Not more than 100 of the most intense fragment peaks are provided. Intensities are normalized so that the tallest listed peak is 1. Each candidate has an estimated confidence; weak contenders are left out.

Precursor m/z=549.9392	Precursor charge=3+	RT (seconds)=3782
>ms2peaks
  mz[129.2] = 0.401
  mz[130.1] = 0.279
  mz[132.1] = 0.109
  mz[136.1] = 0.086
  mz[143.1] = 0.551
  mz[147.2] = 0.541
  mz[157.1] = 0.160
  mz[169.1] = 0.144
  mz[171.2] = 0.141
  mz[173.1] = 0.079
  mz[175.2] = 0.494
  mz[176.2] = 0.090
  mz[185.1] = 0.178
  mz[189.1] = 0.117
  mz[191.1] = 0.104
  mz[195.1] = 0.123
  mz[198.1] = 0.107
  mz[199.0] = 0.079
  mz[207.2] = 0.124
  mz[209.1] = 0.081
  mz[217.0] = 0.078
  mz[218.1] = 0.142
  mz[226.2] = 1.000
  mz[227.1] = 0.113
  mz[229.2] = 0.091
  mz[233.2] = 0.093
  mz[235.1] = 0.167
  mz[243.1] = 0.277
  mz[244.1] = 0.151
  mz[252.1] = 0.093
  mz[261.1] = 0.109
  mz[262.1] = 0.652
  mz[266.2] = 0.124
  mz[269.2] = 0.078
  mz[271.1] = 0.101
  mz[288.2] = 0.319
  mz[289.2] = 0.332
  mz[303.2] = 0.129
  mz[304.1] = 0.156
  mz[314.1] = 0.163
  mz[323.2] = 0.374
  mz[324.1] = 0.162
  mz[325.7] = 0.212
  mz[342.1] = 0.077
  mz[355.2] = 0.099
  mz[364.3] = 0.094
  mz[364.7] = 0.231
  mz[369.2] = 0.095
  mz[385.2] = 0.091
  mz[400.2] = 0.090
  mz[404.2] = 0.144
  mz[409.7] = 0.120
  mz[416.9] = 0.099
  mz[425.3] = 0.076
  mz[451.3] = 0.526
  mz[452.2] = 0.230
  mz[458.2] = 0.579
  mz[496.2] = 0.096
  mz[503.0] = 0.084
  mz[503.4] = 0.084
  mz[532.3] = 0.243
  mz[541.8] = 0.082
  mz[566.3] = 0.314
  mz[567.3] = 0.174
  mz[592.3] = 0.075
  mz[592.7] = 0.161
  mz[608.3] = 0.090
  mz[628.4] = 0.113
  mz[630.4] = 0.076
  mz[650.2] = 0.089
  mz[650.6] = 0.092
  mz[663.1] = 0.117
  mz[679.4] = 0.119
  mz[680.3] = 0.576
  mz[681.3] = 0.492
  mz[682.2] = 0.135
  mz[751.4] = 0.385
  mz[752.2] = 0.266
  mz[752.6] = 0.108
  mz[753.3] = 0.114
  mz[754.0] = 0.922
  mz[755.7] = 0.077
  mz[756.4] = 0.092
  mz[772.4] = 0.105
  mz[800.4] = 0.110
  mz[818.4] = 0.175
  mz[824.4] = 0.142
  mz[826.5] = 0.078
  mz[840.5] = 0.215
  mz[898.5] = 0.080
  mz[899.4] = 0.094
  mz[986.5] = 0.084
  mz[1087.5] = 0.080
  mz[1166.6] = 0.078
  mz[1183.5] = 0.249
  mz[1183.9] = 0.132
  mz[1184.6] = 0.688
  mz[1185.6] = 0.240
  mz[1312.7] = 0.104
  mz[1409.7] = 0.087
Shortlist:
  AAPPKPTSFANDFER (almost certain)
Mods: none
Calculated mass: 1646.8053 Da
Precursor error: -5.8 ppm
Share of listed intensity explained: 27%
Bonds covered: 9 of 14
Identified fragments:
m/z 143.1: b2
m/z 157.1: y1-H2O
m/z 175.2: y1
m/z 226.2: y3^2+
m/z 233.2: b5^2+
m/z 304.1: y2
m/z 323.2: b7-H2O^2+
m/z 451.3: y3
m/z 541.8: b11^2+
m/z 566.3: y4
m/z 592.3: y10^2+
m/z 680.3: y5
m/z 751.4: y6
m/z 898.5: y7
m/z 1166.6: y10-NH3
m/z 1183.5: y10

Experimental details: Species: Prymnesium parvum. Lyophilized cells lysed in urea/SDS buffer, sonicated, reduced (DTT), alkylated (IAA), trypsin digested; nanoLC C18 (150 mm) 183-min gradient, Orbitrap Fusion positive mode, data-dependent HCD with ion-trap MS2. Recorded for this sample: strain: 12B1; material: lyophilized cell pellet; extract: tryptic peptides (urea/SDS lysate). Proteins were proteolysed with trypsin. Tandem mass spectra were obtained on Orbitrap Fusion by means of HCD fragmentation. Fragment masses are of low resolution, good to about 0.5 m/z.